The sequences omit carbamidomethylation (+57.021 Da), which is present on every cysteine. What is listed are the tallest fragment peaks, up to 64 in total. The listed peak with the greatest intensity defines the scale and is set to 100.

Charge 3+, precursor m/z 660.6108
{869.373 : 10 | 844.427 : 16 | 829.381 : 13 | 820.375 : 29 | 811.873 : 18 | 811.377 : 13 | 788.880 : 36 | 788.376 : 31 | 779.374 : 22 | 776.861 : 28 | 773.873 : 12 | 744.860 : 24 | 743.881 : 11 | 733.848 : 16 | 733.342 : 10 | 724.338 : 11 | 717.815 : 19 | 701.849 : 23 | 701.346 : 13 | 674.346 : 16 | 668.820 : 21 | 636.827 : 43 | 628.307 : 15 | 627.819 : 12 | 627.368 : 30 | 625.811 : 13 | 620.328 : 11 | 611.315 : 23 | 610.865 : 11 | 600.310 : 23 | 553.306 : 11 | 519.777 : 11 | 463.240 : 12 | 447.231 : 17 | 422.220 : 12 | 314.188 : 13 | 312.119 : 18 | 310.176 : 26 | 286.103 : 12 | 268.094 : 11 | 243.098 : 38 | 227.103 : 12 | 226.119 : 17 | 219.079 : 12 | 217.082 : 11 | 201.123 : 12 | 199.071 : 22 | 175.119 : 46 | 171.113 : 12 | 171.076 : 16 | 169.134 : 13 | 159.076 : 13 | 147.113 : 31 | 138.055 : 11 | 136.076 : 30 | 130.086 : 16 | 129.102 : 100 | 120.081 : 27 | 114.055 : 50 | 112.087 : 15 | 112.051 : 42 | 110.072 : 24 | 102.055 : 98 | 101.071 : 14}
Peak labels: -
Assignment: not identified

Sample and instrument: The sample material stems from Homo sapiens. Sample details: material: cultured cells (cell line). The instrument was Q Exactive HF.